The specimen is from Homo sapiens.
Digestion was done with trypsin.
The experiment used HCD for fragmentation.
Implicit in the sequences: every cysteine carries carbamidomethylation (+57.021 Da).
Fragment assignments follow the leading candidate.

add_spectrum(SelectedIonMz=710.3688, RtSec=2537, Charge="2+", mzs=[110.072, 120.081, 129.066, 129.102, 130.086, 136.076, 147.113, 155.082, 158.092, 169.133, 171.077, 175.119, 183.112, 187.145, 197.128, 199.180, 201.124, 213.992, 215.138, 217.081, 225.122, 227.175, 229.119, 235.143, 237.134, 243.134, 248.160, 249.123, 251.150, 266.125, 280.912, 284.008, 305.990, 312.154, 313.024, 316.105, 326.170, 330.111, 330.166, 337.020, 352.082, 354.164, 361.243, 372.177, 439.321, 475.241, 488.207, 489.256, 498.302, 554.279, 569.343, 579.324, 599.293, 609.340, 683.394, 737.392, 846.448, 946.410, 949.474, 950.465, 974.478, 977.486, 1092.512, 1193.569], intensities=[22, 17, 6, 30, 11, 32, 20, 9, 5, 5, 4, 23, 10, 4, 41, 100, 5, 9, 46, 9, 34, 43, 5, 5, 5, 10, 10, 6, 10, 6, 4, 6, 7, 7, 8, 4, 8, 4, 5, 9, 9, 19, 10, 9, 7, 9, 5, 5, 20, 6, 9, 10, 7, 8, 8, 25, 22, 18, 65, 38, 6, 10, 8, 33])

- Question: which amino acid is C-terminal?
  Lysine (K)

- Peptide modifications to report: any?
  Nope.

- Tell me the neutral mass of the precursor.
  The value is 1418.723 Da, the product of (m/z − 1.00728) and 2.

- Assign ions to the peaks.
  y1 at 147.113; y2 at 248.160; y3 at 361.243; y4 at 498.302; y5 at 569.343; y6 at 683.394; y7 at 846.448; y8 at 977.486; y8^2+ at 489.256; y9 at 1092.512; y10 at 1193.569; b2 at 227.175; y1-18 at 129.102; y1-17 at 130.086; a2 at 199.180; internal LTD-18 at 312.154; internal LTD at 330.166; immonium H at 110.072; immonium Y at 136.076

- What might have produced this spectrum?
  - LLTDMYNAHLTK	99%

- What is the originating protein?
  Pseudouridylate synthase TRUB2, mitochondrial (TRUB2, O95900), residues 115 to 126.

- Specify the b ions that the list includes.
  b2.